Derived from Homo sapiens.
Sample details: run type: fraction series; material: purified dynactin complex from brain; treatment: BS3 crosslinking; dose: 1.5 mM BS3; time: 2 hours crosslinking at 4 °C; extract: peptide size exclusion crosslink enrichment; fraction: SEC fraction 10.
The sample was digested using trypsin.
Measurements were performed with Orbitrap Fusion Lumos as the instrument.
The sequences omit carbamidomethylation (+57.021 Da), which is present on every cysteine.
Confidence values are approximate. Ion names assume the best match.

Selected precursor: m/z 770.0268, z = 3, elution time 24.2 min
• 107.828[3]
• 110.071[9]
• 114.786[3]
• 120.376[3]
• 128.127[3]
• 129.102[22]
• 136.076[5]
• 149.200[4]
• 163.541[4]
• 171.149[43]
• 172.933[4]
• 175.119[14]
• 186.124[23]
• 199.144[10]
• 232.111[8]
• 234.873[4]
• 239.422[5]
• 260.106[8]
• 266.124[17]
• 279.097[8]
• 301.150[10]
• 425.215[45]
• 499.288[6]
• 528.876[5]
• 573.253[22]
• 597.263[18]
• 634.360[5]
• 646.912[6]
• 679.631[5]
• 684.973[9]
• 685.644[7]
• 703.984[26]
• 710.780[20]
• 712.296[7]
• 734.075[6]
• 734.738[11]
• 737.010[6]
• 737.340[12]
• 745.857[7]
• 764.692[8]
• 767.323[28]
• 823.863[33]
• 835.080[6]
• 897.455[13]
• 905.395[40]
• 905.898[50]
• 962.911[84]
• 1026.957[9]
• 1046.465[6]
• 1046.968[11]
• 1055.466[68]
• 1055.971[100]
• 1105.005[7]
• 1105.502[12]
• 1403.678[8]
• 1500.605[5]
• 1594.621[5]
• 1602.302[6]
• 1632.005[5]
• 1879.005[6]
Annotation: 1055.971 is y17++ iso1 | 962.911 is y15++ | 1055.466 is y17++ | 905.898 is y14++ iso1 | 425.215 is y3 | 171.149 is a2 | 905.395 is y14++ | 823.863 is y13++ | 767.323 is y12++ | 703.984 is y17+++ | 186.124 is internal GK | 573.253 is y9++ | 710.780 is y11++ | 597.263 is y5 | 175.119 is y1 | 1105.502 is y18++ iso1 | 1046.968 is y17-H2O++ iso1 | 199.144 is b2 | 301.150 is internal GKD | 684.973 is y16+++ | 1026.957 is y16++ | 279.097 is internal DY | 712.296 is y6 | 1105.005 is y18++ | 499.288 is b5 | 1046.465 is y17-H2O++ | 136.076 is immonium Y
Possible peptides:
1) VVGKDYLLCDYNRDGDSYR	confident, 99%
Chemical formula: C99H150N28O34S
Theoretical neutral mass: 2307.0590 Da
Matched intensity: 76%
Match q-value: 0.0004
Observed mass: 2307.059 Da